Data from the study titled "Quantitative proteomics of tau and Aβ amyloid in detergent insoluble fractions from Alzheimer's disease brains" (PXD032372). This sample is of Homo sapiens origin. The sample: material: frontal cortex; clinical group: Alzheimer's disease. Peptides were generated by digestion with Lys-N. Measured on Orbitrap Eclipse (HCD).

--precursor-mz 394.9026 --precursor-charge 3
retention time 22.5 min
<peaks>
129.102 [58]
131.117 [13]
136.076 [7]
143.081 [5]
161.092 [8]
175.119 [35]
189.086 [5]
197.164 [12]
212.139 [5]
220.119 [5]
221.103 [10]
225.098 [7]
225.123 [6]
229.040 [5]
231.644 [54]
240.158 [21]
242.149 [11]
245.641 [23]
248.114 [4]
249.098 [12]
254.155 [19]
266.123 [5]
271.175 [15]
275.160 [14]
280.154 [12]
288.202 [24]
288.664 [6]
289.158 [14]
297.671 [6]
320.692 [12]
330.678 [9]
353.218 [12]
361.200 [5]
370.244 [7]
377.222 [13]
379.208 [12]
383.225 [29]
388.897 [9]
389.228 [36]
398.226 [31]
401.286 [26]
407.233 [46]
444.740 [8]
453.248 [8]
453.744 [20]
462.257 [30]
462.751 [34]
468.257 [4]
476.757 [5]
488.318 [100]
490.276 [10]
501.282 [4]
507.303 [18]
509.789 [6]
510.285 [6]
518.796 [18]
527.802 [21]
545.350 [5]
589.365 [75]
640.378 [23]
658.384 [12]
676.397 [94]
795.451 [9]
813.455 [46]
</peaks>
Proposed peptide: KLQHSTSILR [almost certain, 99%]
Calculated monoisotopic mass: 1181.6881 Da | Mass error: -1.8 ppm | Explained intensity: 67% | Bonds covered: 8 of 9 | Protein match: IQ motif and SEC7 domain-containing protein 1 (IQSEC1, Q6DN90) | Residues: 83-92 | Taxon: Homo sapiens | Precursor neutral mass: 1181.686 Da | Residues whose order the peaks leave open: L2-Q3
Matched peaks:
161.092: internal ST-CO
175.119: y1
189.086: internal ST
225.098: internal HS
242.149: internal LQ
245.641: b4-NH3 2+
254.155: b4 2+
266.123: internal QH
271.175: y2-NH3
288.202: y2
288.664: b5-H2O 2+
289.158: b5-NH3 2+
297.671: b5 2+
353.218: b3-NH3
370.244: b3
379.208: internal LQH
388.897: precursor-H2O 3+
389.228: precursor-NH3 3+
398.226: y7-H2O 2+
401.286: y3
407.233: y7 2+
462.257: y8-H2O 2+
462.751: y8-NH3 2+
488.318: y4
490.276: b4-NH3
507.303: b4
518.796: y9-H2O 2+
527.802: y9 2+
589.365: y5
658.384: y6-H2O
676.397: y6
795.451: y7-H2O
813.455: y7